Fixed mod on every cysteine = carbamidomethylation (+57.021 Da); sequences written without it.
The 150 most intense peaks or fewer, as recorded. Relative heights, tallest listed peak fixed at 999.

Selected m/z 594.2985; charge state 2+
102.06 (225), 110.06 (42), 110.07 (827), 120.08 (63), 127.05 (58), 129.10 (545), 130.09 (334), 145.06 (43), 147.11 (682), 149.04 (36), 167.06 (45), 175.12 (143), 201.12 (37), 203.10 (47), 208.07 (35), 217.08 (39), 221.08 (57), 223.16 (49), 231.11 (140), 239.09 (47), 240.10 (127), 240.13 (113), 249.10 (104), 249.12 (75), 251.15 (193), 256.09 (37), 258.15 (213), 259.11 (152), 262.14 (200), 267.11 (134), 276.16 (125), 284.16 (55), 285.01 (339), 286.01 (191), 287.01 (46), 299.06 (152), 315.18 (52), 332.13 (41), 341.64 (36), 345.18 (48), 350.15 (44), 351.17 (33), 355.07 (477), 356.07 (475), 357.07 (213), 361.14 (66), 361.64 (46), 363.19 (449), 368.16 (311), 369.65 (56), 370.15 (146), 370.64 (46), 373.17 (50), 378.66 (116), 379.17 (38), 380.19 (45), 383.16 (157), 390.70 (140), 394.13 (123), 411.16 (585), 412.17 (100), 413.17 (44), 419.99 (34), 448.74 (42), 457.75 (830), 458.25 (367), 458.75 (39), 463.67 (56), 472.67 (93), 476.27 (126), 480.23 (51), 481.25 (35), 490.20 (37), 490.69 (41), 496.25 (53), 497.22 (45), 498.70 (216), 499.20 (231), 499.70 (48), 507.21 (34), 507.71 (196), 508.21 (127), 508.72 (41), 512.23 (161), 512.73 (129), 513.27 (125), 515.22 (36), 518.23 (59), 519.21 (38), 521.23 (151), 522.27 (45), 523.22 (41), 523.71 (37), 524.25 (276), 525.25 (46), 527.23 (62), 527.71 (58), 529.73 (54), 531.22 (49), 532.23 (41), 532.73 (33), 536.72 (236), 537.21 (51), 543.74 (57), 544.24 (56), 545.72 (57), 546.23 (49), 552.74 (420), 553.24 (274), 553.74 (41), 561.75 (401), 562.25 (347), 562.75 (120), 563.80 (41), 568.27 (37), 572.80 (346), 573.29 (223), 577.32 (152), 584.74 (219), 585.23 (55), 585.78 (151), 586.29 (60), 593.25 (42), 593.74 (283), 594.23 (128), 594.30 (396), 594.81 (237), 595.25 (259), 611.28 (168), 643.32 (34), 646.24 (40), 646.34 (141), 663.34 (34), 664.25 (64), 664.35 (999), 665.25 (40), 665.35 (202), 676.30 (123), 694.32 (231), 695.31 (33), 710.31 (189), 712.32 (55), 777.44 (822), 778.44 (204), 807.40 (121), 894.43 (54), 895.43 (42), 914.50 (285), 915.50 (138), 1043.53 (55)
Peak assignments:
- y1 +K, 147.11
- y2 +E, 276.16
- y3 +S, 363.19
- y4 +L, 476.27
- y5 +T, 577.32
- y6 +S, 664.35
- y7 +L, 777.44
- y8 +H, 914.50
- y8++, 457.75
- y9 +E, 1043.53
- y9++, 522.27
- b1 +(+43.01)-T, 145.06
- b3 +EH, 411.16
- b4 +L, 524.25
- b5 +S, 611.28
- b6 +T, 712.32
- y1-H2O, 129.10
- y1-NH3, 130.09
- y2-H2O, 258.15
- y3-H2O, 345.18
- y6-H2O, 646.34
- y8-H2O++, 448.74
- y9-H2O++, 513.27
- b2-H2O, 256.09
- b6-H2O, 694.32
- b7-H2O, 807.40
- b8-H2O, 894.43
- a3, 383.16
- a4, 496.25
- precursor-NH3++, 585.78
- precursor++, 594.30
- internal LS, 201.12
- internal SE, 217.08
- internal HL-CO, 223.16
- internal EH-H2O, 249.10
- internal HL, 251.15
- internal EH, 267.11
- internal EHL, 380.19
- imm E, 102.06
- imm H, 110.07
- b3 isotope, 412.17
- b3 2nd isotope, 413.17
- y8++ isotope, 458.25
- y8++ 2nd isotope, 458.75
- b4 isotope, 525.25
- precursor-NH3++ isotope, 586.29
- y6 isotope, 665.35
- b6-H2O isotope, 695.31
- y7 isotope, 778.44
- b8-H2O isotope, 895.43
- y8 isotope, 915.50
Best candidate: (+43.01)-TEHLSTLSEK, probability 99%
Formula: C49H82N14O20 | Calculated mass: 1186.5830 Da | Mass error: -0.4 ppm | Explained intensity: 50% | Bond coverage: 9 of 9 | Observed mass: 1186.582 Da

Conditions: The sample originates from Homo sapiens. Sample conditions: material: high density lipoprotein (HDL) particles; clinical group: healthy control; fraction: SCX salt step 2 mM; method: 2D SCX/RP LC-MS/MS, Q Exactive. Method used for fragmentation: HCD.